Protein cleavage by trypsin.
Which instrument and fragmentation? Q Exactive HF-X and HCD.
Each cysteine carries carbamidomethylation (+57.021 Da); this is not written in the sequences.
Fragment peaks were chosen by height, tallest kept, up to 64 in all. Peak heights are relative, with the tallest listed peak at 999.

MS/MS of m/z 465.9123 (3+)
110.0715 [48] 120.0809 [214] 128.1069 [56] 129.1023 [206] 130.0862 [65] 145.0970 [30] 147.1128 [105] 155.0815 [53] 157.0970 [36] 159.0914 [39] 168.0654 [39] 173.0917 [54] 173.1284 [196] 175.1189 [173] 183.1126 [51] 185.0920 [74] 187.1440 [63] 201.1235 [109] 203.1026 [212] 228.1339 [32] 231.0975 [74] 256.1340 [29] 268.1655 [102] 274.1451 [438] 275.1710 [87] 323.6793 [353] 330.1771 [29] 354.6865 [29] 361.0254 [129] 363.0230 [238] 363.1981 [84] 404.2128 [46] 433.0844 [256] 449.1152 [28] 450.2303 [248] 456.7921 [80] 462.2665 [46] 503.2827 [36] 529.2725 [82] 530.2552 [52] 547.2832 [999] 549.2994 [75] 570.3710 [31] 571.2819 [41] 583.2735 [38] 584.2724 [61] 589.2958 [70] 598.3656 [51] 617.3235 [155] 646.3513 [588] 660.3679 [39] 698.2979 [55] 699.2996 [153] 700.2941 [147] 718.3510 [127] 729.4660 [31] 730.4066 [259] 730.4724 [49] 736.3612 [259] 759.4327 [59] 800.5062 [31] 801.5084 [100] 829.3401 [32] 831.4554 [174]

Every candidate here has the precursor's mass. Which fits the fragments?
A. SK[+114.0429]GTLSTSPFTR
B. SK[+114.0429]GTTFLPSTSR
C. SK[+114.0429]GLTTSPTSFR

Candidate B. In terms of matched b and y ions, the counts are 3 for A, 9 for B and 2 for C.

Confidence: 0.99
Assignments:
F immonium	120.0809
y1	175.1189
y5++	274.1451
b2	330.1771
y3	363.1981
y4	450.2303
y5-H2O	529.2725
y5-NH3	530.2552
y5	547.2832
b5-H2O	571.2819
b5	589.2958
y6	660.3679
b6-H2O	718.3510
b6	736.3612